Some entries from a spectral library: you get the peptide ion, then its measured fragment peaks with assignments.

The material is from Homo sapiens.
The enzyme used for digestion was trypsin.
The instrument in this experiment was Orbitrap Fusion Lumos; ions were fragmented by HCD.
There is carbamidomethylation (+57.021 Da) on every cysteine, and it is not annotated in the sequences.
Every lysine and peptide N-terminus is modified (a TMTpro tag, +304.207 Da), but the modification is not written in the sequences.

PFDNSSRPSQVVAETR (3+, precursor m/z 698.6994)
715.869 ... 100 [y13++]
276.166 ... 85 [y2]
986.523 ... 72 [y9]
966.977 ... 72
969.486 ... 47
649.419 ... 44
747.419 ... 32
666.364 ... 30
175.119 ... 29 [y1]
909.966 ... 28 [b14++]
664.361 ... 24 [b3]
451.319 ... 24
958.466 ... 23
961.475 ... 23
966.479 ... 21
809.926 ... 20 [b12++]
711.362 ... 19 [b10++ 13C]
305.214 ... 19 [tag ion]
760.393 ... 19 [b11++]
710.858 ... 19 [b10++]
230.170 ... 18
178.323 ... 17
845.445 ... 16 [b13++]
473.304 ... 13
895.442 ... 12
1239.707 ... 12
746.395 ... 12
1171.582 ... 12
1235.695 ... 11
434.256 ... 11
259.139 ... 11 [y2-NH3]
575.314 ... 11 [y5]
707.356 ... 10 [y13-NH3++]
1175.594 ... 10
554.789 ... 10 [b7++]
957.970 ... 9
1155.571 ... 9
674.382 ... 9 [y6]
1238.704 ... 9
158.092 ... 9 [y1-NH3]
How sure: 99%

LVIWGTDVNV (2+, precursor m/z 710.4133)
630.450 ... 100 [b3]
517.367 ... 58 [b2]
1089.623 ... 29 [b7]
159.091 ... 23 [imm(W)]
418.299 ... 22 [b1]
816.529 ... 20 [b4]
215.102 ... 14 [y2-NH3]
873.550 ... 12 [b5]
232.129 ... 10 [y2]
460.182 ... 9 [int WGTD]
198.076 ... 8
256.092 ... 8 [int GTD-H2O]
788.534 ... 7 [a4]
744.493 ... 7
187.107 ... 5
602.456 ... 5 [a3]
214.118 ... 5 [y2-H2O]
442.171 ... 5
443.155 ... 4
390.304 ... 4 [a1]
244.108 ... 4 [int WG]
186.123 ... 4
187.086 ... 4
974.597 ... 4 [b6]
173.092 ... 4
274.103 ... 3 [int GTD]
489.372 ... 3 [a2]
772.539 ... 3
408.769 ... 3
327.144 ... 3
305.214 ... 3 [tag ion]
141.066 ... 3
629.448 ... 3
310.118 ... 3
217.081 ... 3 [int TD]
802.498 ... 3
152.070 ... 2
689.415 ... 2
437.279 ... 2
1188.692 ... 2 [b8]
How sure: 99%

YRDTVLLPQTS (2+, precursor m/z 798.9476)
1137.693 ... 100 [a7]
1024.609 ... 51 [a6]
226.118 ... 47 [int PQ]
1052.604 ... 46 [b6]
1165.687 ... 39 [b7]
526.806 ... 36 [b6++]
512.808 ... 28
583.348 ... 27 [b7++]
1435.752 ... 19
939.521 ... 16 [b5]
432.208 ... 16 [y4]
922.494 ... 15 [b5-NH3]
569.350 ... 15
1035.577 ... 14 [b6-NH3]
456.267 ... 12
911.526 ... 12 [a5]
327.165 ... 12 [int PQT]
470.264 ... 11 [b5++]
198.123 ... 11 [int PQ-CO]
823.425 ... 10 [b4-NH3]
1051.619 ... 10
1362.804 ... 9
415.181 ... 9 [y4-NH3]
631.874 ... 9 [b8++]
317.145 ... 9 [y3-H2O]
414.197 ... 8 [y4-H2O]
1434.754 ... 8
695.903 ... 7 [b9++]
739.404 ... 7 [b3]
1418.730 ... 7
722.378 ... 7 [b3-NH3]
526.314 ... 6
469.772 ... 6
370.207 ... 6
420.730 ... 5
938.536 ... 5
681.906 ... 5
840.452 ... 5 [b4]
640.387 ... 5
207.097 ... 4 [y2]
How sure: 99%